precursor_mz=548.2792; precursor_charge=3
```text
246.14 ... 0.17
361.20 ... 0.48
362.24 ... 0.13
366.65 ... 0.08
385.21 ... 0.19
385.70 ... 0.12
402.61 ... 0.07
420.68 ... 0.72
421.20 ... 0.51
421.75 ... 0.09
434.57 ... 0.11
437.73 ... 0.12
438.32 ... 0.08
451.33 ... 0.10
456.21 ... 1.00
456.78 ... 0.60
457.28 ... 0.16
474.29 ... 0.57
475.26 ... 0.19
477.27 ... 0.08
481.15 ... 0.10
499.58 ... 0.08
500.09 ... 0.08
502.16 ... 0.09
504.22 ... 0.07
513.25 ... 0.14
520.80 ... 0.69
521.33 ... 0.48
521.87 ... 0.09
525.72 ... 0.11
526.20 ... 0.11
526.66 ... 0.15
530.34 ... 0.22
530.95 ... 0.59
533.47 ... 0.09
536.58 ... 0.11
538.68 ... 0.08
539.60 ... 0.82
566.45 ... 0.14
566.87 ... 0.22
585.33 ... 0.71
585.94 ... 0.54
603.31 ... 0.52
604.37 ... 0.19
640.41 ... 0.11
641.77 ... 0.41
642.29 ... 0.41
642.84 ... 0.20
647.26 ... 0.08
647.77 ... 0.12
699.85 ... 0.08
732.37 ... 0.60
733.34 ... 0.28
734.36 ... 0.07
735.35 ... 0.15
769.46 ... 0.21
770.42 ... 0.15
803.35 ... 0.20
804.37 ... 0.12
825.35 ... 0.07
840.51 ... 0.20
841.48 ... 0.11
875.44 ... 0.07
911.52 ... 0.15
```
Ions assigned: y(2) = 246.14 | y(3) = 361.20 | y(4) = 474.29 | y(5) = 603.31 | y(6) = 732.37 | y(6)²⁺ = 366.65 | y(7) = 803.35 | y(7)²⁺ = 402.61 | y(8)²⁺ = 437.73 | b(2) = 477.27 | b(3) = 640.41 | b(4) = 769.46 | b(5) = 840.51 | b(6) = 911.52 | b(6)²⁺ = 456.21 | b(7)²⁺ = 520.80 | b(8)²⁺ = 585.33 | b(9)²⁺ = 641.77 | b(11)²⁺ = 735.35 | y(3)+i = 362.24 | y(4)+i = 475.26 | y(5)+i = 604.37 | y(6)+i = 733.34 | y(7)+i = 804.37 | b(5)+i = 841.48
Call: (+304.21)-ATYEAAEEIDAR
Match probability: 99%
Close rivals: none
Modifications: a TMTpro tag on the N-terminus; Chemical formula: C64[13C]7H112N16[15N]2O26; Monoisotopic mass: 1641.8171 Da; Matched intensity: 48%; Cleavages seen: 10 of 11; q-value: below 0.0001; From protein: S-adenosylhomocysteine deaminase, Methylthioadenosine deaminase (KY5_1475, A0A291Q4R5); Taxon: Streptomyces formicae; Precursor neutral mass: 1641.816 Da; Order taken from the database: A1-T2

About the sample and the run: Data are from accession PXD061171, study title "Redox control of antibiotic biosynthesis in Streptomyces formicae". Biological source: Streptomyces formicae. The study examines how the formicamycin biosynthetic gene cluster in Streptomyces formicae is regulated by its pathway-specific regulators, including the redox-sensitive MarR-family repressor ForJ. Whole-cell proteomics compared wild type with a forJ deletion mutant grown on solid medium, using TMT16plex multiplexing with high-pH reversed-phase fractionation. Protease: trypsin. Instrument = Orbitrap Eclipse; fragmentation = CID. Low-resolution MS/MS; allow 0.5 m/z on fragment masses.